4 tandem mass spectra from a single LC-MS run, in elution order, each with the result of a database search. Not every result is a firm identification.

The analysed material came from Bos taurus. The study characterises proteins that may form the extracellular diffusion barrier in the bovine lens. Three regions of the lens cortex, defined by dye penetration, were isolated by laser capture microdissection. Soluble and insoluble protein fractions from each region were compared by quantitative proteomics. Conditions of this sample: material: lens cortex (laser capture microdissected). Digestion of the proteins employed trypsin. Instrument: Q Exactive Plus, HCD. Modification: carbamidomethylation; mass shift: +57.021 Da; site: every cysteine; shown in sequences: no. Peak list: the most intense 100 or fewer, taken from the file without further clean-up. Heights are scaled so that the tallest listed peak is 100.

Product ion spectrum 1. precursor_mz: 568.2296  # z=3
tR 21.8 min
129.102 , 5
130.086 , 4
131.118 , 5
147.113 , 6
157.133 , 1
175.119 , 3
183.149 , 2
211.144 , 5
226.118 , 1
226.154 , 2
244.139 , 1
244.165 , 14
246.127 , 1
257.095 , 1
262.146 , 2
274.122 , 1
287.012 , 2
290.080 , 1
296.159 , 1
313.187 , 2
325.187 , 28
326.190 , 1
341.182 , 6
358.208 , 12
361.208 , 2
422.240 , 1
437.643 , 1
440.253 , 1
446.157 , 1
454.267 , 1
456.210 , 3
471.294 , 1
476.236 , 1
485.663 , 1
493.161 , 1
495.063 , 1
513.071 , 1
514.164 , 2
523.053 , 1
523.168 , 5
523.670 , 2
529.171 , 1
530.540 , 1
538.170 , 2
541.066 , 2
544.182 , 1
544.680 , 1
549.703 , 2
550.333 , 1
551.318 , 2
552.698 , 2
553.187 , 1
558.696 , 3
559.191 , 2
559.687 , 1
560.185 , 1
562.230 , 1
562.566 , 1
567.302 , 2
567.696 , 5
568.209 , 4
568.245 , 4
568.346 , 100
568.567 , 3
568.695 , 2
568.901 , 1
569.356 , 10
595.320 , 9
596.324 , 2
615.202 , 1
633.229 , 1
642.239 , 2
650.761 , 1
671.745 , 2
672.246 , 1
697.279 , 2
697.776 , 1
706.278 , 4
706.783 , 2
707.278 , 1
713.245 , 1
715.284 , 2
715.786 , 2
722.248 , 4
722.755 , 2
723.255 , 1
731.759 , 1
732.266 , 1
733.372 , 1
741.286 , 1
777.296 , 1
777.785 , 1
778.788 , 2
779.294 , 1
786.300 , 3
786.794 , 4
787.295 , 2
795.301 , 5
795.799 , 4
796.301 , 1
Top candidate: LCEVEEGDKEDVDK + a calcium ion in place of two protons (+37.947 Da) (site open)
Assignment confidence: 90%
Ions assigned: y1 147.113 | y13 2+ 795.301 | y1-H2O 129.102 | y1-NH3 130.086 | y12-H2O 2+ 706.278 | y13-NH3 2+ 786.794 | y13 2+ isotope 795.799 | y13-H2O 2+ 786.300 | y12-H2O 2+ isotope 706.783 | b9 2+ 549.703 | y12 2+ 715.284 | b13 2+ 778.788 | y3 361.208 | y13-NH3 2+ isotope 787.295 | b11 2+ 671.745 | y12 2+ isotope 715.786 | y6 733.372 | b2 274.122 | y13 2+ 2nd isotope 796.301 | parent-H2O 3+ isotope 562.566 | b13 2+ isotope 779.294 | parent-H2O 3+ 562.230 | y11 2+ 650.761 | a2 246.127 | y4 476.236 | y13 3+ 530.540 | b11 2+ isotope 672.246

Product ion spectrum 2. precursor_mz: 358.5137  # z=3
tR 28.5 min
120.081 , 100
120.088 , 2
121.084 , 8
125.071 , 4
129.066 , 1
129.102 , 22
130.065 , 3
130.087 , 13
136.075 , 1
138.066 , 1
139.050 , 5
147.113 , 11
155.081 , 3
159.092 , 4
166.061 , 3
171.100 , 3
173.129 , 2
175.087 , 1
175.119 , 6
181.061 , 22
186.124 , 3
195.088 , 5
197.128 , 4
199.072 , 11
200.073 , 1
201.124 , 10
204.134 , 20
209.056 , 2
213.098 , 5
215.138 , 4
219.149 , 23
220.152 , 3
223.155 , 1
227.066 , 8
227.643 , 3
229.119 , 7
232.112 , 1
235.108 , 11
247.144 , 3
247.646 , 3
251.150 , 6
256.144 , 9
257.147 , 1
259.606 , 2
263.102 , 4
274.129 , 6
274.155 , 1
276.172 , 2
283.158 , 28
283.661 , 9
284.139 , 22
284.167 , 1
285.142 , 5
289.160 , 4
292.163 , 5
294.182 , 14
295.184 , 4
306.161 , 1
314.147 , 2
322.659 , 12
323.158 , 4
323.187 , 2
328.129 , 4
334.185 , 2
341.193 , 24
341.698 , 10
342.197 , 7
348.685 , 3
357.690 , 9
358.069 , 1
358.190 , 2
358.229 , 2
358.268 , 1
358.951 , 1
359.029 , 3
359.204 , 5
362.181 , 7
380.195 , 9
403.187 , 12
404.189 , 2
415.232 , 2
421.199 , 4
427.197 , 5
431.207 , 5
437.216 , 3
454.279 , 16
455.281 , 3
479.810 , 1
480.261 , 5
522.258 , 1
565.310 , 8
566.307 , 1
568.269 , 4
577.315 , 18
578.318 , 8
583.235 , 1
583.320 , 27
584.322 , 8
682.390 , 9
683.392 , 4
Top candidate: EDFVEIHGK
Assignment confidence: 99%
Ions assigned: F immonium 120.081 | y5-H2O 2+ 283.158 | y5 583.320 | y3 341.193 | internal FV-CO 219.149 | y1-H2O 129.102 | y2 204.134 | y4 454.279 | y1-NH3 130.087 | internal DF-CO 235.108 | y1 147.113 | internal VE-CO 201.124 | y5-H2O 2+ isotope 283.661 | y6 682.390 | internal EIH 380.195 | b2-H2O 227.066 | y5 isotope 584.322 | y5-H2O 565.310 | F immonium isotope 121.084 | y3 isotope 342.197 | internal EIH-H2O 362.181 | internal VE 229.119 | internal IH 251.150 | internal HG 195.088 | y5 2+ 292.163 | internal DF 263.102 | y6 isotope 683.392 | internal FV 247.144 | internal EIHG 437.216 | y4 2+ 227.643 | y3 2+ 171.100 | y4 isotope 455.281 | internal FV-CO isotope 220.152 | y2-H2O 186.124 | y7 2+ 415.232 | internal IH-CO 223.155

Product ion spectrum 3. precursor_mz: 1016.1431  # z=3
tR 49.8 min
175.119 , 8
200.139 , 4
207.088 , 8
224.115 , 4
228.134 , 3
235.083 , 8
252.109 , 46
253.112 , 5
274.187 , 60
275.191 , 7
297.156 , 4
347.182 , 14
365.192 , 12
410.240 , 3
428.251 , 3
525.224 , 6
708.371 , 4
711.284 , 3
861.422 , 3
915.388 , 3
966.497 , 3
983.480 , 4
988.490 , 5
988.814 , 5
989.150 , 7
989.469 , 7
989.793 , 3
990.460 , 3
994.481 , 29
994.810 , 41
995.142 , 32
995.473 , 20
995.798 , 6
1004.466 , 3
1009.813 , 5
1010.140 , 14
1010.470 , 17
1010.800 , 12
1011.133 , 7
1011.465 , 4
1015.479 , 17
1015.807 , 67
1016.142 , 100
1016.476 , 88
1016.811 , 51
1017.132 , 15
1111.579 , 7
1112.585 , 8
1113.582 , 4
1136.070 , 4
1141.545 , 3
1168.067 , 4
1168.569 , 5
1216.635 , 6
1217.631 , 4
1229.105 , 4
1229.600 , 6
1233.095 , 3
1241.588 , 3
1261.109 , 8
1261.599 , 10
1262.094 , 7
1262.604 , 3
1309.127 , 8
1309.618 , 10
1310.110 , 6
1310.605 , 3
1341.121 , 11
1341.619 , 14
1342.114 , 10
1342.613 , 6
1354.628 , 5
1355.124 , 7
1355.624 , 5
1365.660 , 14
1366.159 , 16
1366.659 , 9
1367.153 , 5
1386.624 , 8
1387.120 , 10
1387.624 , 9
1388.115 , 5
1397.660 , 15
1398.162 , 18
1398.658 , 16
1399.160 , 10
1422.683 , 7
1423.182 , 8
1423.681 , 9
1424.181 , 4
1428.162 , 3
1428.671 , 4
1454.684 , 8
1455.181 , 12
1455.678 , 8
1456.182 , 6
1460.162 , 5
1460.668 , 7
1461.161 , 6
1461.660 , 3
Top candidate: HNLCGETEEEM(ox)IRVDILENQVMDVR at M+1
Assignment confidence: 99%
Ions assigned: parent 3+ isotope 1016.142 | parent 3+ 2nd isotope 1016.476 | parent 3+ 1015.807 | y2 274.187 | parent 3+ 3rd isotope 1016.811 | b2 252.109 | parent-CH4SO 3+ isotope 994.810 | parent-CH4SO 3+ 2nd isotope 995.142 | parent-CH4SO 3+ 994.481 | parent-CH4SO 3+ 3rd isotope 995.473 | y23 2+ isotope 1398.162 | parent-NH3 3+ isotope 1010.470 | y23-CH4SO 2+ isotope 1366.159 | y23 2+ 2nd isotope 1398.658 | y23 2+ 1397.660 | parent-NH3 3+ 1010.140 | y22 2+ isotope 1341.619 | b3-H2O 347.182 | y23-CH4SO 2+ 1365.660 | y24 2+ isotope 1455.181 | parent-NH3 3+ 2nd isotope 1010.800 | b3 365.192 | y22 2+ 1341.121 | y21 2+ isotope 1261.599 | y22 2+ 2nd isotope 1342.114 | b23 2+ isotope 1387.120 | y23 2+ 3rd isotope 1399.160 | b23 2+ 2nd isotope 1387.624 | y24-CH4SO 2+ 2nd isotope 1423.681 | y23-CH4SO 2+ 2nd isotope 1366.659 | b2-NH3 235.083 | y21 2+ 1261.109 | b23 2+ 1386.624 | y24 2+ 1454.684 | y24-CH4SO 2+ isotope 1423.182 | y1 175.119 | y24 2+ 2nd isotope 1455.678 | parent-NH3 3+ 3rd isotope 1011.133 | y24-CH4SO 2+ 1422.683 | y2 isotope 275.191 | y21 2+ 2nd isotope 1262.094 | y10 1216.635 | y22 2+ 3rd isotope 1342.613 | y21-CH4SO 2+ isotope 1229.600 | y24 2+ 3rd isotope 1456.182 | b4 525.224 | y19 2+ isotope 1168.569 | y23-CH4SO 2+ 3rd isotope 1367.153 | parent-H2O 3+ 1009.813 | y16 2+ 988.490 | b23 2+ 3rd isotope 1388.115 | b2 isotope 253.112 | y21-CH4SO 2+ 1229.105 | internal NL-CO 200.139 | y24-CH4SO 2+ 3rd isotope 1424.181 | y19 2+ 1168.067 | y10 isotope 1217.631 | a2 224.115 | y19-CH4SO 2+ 1136.070 | b6 711.284 | y7 861.422 | b15 2+ 915.388 | internal NL 228.134 | y21 2+ 3rd isotope 1262.604 | y8 990.460

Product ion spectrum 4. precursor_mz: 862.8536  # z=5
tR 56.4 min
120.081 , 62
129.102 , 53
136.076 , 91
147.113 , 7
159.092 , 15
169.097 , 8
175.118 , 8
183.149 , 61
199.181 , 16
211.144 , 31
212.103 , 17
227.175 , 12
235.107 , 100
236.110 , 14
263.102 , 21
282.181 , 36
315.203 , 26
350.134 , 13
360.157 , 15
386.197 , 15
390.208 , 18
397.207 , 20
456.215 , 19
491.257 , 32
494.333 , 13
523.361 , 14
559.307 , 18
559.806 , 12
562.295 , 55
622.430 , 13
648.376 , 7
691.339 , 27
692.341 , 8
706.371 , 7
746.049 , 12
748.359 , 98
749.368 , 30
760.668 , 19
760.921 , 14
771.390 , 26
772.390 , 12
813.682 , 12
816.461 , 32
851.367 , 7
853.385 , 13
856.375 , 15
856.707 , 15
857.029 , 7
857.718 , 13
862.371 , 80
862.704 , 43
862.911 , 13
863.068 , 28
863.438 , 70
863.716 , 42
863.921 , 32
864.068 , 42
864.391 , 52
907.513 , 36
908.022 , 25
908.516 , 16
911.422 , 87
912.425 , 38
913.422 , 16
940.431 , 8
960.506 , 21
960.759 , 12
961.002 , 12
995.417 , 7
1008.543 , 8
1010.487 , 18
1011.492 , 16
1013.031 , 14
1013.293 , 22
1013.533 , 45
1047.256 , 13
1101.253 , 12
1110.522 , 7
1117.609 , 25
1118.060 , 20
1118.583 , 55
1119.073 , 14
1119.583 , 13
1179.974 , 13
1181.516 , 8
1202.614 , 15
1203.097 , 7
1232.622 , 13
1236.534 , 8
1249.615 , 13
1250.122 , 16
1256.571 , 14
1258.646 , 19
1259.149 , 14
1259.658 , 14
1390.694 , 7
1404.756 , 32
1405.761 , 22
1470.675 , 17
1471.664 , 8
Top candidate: DFPIAN(deam)GERQSPVDIDTKAVVQDPALKPLALVYGEATSQR
Assignment confidence: 65%
Alternative assignments: DFPIANGERQSPVDIDTKAVVQ(deam)DPALKPLALVYGEATSQR - 10%; DFPIANGERQSPVDIDTKAVVQDPALKPLALVYGEATSQR at M+1 - 5%
The extra dalton could be deamidation or an isotope peak.
Ions assigned for the first candidate: a2 235.107 | y7 748.359 | Y immonium 136.076 | y8 911.422 | F immonium 120.081 | internal PI-CO 183.149 | y5 562.295 | b21-H2O 2+ 1118.583 | y8 isotope 912.425 | internal PIA 282.181 | y17 2+ 907.513 | y4 491.257 | y13 1404.756 | internal PI 211.144 | y7 isotope 749.368 | y6 691.339 | y17 2+ isotope 908.022 | y13 isotope 1405.761 | b2 263.102 | internal PIAN(deam) 397.207 | y8 2+ 456.215 | y3 390.208 | y9 1010.487 | y17 2+ 2nd isotope 908.516 | y9 isotope 1011.492 | y8 2nd isotope 913.422 | b3 360.157 | a2 isotope 236.110 | internal PLALV 494.333 | internal YGE 350.134 | y6 isotope 692.341 | internal PA 169.097 | y1 175.118